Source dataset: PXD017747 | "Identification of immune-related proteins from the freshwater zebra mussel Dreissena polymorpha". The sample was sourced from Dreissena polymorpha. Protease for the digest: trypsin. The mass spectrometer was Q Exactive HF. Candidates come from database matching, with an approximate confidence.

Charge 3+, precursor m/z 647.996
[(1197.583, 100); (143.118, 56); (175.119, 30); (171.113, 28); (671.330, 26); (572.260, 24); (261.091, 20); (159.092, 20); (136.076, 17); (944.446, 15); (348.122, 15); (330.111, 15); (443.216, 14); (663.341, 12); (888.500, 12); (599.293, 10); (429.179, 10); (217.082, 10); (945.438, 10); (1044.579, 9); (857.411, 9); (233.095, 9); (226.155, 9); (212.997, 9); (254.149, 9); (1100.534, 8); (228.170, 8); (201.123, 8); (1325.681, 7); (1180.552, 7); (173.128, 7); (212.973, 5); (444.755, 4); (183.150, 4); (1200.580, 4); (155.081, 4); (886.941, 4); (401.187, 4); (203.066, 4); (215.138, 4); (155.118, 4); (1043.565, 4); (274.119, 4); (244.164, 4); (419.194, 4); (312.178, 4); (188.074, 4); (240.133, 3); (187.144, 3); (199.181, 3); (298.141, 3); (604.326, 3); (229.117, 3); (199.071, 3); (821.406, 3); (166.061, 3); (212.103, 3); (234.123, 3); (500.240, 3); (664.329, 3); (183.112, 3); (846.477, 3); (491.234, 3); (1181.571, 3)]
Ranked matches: {"AVMESVKPGVSWVEMHR": "99%"}
Modifications: none | Chemical formula: C85H136N24O24S2 | Calculated mass: 1940.9601 Da | Intensity explained: 74% | Bonds covered: 11 of 16 | Organism: Dreissena polymorpha | Order not shown by the fragments: A1-V2, M3-V6, G9-V10
Annotation: 175.119 y1 +R, 312.178 y2 +H, 443.216 y3 +M, 572.260 y4 +E, 671.330 y5 +V, 857.411 y6 +W, 944.446 y7 +S, 1100.534 y9 +GV, 1197.583 y10 +P, 599.293 y10^2, 1325.681 y11 +K, 663.341 y11^2, 171.113 b2 +AV, 1180.552 y10-NH3, 143.118 a2, 155.081 int(PG), 199.071 int(ES-H2O), 201.123 int(VE-CO), 217.082 int(ES), 226.155 int(KP), 228.170 int(VK), 229.117 int(VE), 233.095 int(ME-CO), 254.149 int(PGV), 261.091 int(ME), 274.119 int(SW), 330.111 int(MES-H2O), 348.122 int(MES), 159.092 W immonium